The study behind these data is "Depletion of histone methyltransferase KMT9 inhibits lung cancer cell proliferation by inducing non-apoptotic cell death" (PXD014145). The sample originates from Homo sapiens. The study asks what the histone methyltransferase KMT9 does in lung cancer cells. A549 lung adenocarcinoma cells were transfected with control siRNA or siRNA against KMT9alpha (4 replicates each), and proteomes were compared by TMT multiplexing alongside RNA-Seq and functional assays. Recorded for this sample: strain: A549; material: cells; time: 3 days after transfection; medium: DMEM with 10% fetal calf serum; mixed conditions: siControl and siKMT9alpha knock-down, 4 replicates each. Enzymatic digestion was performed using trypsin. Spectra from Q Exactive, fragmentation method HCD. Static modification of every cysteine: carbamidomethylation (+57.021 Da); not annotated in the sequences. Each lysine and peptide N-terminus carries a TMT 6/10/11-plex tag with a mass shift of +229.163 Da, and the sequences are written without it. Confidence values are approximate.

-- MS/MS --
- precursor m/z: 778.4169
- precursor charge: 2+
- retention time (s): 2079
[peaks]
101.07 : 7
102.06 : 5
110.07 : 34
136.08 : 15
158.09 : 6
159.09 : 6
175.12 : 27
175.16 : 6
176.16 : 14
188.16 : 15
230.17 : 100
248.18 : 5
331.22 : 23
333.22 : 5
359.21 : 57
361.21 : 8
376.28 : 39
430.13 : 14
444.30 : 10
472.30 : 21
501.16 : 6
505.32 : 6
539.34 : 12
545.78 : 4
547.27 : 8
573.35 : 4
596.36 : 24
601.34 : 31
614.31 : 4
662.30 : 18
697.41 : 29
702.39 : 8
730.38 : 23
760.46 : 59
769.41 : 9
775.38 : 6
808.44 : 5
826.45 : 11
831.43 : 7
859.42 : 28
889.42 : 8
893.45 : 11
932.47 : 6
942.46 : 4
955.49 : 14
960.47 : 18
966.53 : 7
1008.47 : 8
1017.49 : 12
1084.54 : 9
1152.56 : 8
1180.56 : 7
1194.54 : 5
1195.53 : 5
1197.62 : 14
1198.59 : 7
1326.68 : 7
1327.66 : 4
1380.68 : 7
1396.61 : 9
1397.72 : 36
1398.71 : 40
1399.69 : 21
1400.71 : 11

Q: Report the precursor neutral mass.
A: 1554.819 Da, calculated as (m/z − 1.00728) × 2.

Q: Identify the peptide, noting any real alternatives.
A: ELEEETGYK [0.99]

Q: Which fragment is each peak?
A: 376.28 y1, 539.34 y2, 596.36 y3, 697.41 y4, 826.45 y5, 955.49 y6, 1084.54 y7, 1197.62 y8, 359.21 b1, 472.30 b2, 601.34 b3, 730.38 b4, 859.42 b5, 960.47 b6, 1017.49 b7, 1180.56 b8, 808.44 y5-18, 942.46 b6-18, 331.22 a1, 444.30 a2, 573.35 a3, 702.39 a4, 831.43 a5, 932.47 a6, 1152.56 a8, 769.41 parent-18^2+, 102.06 imm(E), 136.08 imm(Y), 230.17 cleaved tag

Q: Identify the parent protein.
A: ADP-sugar pyrophosphatase (NUDT5, Q9UKK9), residues 112 to 120.

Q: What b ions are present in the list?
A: b1, b2, b3, b4, b5, b6, b7 and b8.